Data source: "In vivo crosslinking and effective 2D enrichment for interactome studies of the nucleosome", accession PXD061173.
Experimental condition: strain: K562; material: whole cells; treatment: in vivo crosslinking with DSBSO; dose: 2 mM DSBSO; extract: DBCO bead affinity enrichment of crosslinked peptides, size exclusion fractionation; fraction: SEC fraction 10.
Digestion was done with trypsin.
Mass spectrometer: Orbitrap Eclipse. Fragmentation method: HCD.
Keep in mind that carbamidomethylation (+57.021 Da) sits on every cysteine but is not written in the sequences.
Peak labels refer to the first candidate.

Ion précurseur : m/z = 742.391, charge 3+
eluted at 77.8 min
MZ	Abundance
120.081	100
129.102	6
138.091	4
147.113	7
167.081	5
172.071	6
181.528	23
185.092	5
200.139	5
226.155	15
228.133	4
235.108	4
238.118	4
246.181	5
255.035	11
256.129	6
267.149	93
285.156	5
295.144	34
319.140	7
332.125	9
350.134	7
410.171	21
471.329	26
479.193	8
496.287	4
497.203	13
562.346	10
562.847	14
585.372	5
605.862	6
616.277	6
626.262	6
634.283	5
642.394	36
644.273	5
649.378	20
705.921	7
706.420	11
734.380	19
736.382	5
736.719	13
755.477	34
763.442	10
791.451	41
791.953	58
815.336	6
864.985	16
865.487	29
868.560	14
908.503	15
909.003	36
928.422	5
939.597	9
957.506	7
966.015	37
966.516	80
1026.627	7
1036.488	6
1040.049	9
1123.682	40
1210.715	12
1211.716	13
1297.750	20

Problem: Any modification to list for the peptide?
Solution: No reportable modification.

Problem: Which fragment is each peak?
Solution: 120.081 Imm-F, 129.102 y1-H2O, 147.113 y1, 167.081 internal SP-H2O, 172.071 internal GN, 185.092 internal SP, 200.139 internal NL-CO, 226.155 internal PK, 228.133 internal NL, 235.108 internal SF, 238.118 internal PSA-H2O, 246.181 y2, 256.129 internal PSA, 267.149 a2, 285.156 internal GNL, 295.144 b2, 319.140 internal FGN, 332.125 internal FDS-H2O, 350.134 internal FDS, 410.171 b3, 471.329 y4, 479.193 b4-H2O, 497.203 b4, 562.346 y11^2, 585.372 y5, 605.862 y12^2, 616.277 a5, 626.262 b5-H2O, 642.394 y6, 644.273 b5, 649.378 y13^2, 705.921 y14^2, 706.420 y14^2 isotope, 736.382 precursor-H2O^3, 736.719 precursor-NH3^3, 755.477 y7, 791.451 y16^2, 791.953 y16^2 isotope, 815.336 b7, 864.985 y17^2, 865.487 y17^2 isotope, 868.560 y8, 908.503 y18^2, 928.422 b8, 939.597 y9, 957.506 y19-NH3^2, 966.015 y19^2, 966.516 y19^2 isotope, 1026.627 y10, 1123.682 y11, 1210.715 y12, 1211.716 y12 isotope, 1297.750 y13

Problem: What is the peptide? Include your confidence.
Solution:
1) FFDSFGNLSSPSAILGNPKVK, very strong, 99%

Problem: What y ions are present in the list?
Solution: y1, y2, y4, y5, y6, y7, y8, y9, y10, y11, y12, y13, y14, y16, y17, y18 and y19.

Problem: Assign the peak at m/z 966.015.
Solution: The ion y19^2 gives the peak at m/z 966.015; it corresponds to the last 19 residues (DSFGNLSSPSAILGNPKVK), charge 2+.